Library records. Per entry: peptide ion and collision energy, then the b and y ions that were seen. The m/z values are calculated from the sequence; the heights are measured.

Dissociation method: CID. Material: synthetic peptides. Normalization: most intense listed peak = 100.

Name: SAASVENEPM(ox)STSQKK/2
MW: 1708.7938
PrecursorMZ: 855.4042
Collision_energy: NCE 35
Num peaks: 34
275.208 2 y2
317.146 3 b4
403.266 2 y3
416.214 3 b5
461.737 1 y8++
490.298 13 y4
526.258 2 y9++
545.257 5 b6
583.280 3 y10++
591.346 7 y5
647.801 7 y11++
659.299 2 b7
678.378 12 y6
697.335 12 y12++
740.851 34 y13++
776.370 48 y14++
782.351 1 b15++
788.342 29 b8
811.888 2 y15++
825.413 10 y7
885.395 1 b9
922.466 100 y8
1032.430 5 b10
1051.509 18 y9
1119.462 2 b11
1165.552 46 y10
1220.510 4 b12
1294.594 40 y11
1307.542 2 b13
1393.663 6 y12
1435.601 4 b14
1480.695 3 y13
1551.732 1 y14
1563.696 4 b15

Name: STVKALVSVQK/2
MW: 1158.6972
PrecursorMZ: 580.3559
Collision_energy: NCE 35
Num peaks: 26
189.087 1 b2
244.147 3 b5++
275.171 10 y2
288.155 2 b3
300.689 1 b6++
350.224 1 b7++
374.240 8 y3
393.740 1 b8++
416.250 9 b4
436.782 19 y8++
443.274 2 b9++
461.272 39 y4
486.316 28 y9++
487.287 18 b5
507.303 1 b10++
536.840 4 y10++
560.340 28 y5
600.372 11 b6
673.424 43 y6
699.440 24 b7
744.461 100 y7
786.472 10 b8
872.556 31 y8
885.540 16 b9
971.625 7 y9
1013.599 15 b10

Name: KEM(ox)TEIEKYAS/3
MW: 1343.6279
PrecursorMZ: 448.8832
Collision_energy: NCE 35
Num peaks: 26
177.087 1 y2
203.094 4 b3++
253.618 1 b4++
258.145 1 b2
299.148 6 y5++
318.139 17 b5++
340.150 2 y3
355.690 26 y6++
374.681 22 b6++
405.180 7 b3
420.211 2 y7++
439.202 10 b7++
468.245 8 y4
470.735 2 y8++
503.250 2 b8++
544.252 3 y9++
584.781 6 b9++
597.288 42 y5
608.774 5 y10++
620.300 100 b10++
635.271 35 b5
710.372 22 y6
748.355 5 b6
839.415 1 y7
877.397 1 b7
1005.492 1 b8

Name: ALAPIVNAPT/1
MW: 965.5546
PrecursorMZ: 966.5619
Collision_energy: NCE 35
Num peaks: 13
288.155 1 y3
353.218 1 b4
402.198 1 y4
466.302 2 b5
501.267 3 y5
565.371 10 b6
614.351 1 y6
679.414 11 b7
711.404 28 y7
750.451 100 b8
782.441 12 y8
847.504 6 b9
895.525 1 y9

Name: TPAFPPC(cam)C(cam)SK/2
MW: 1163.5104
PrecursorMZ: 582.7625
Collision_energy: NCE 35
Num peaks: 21
199.108 3 b2
234.145 1 y2
270.145 10 b3
326.133 2 y5++
374.659 15 y6++
394.175 1 y3
417.213 35 b4
448.194 2 y7++
483.712 2 y8++
514.266 4 b5
532.239 13 y9++
554.206 12 y4
611.319 1 b6
651.259 5 y5
748.312 100 y6
771.349 2 b7
895.380 12 y7
931.380 1 b8
966.417 7 y8
1018.412 3 b9
1063.470 1 y9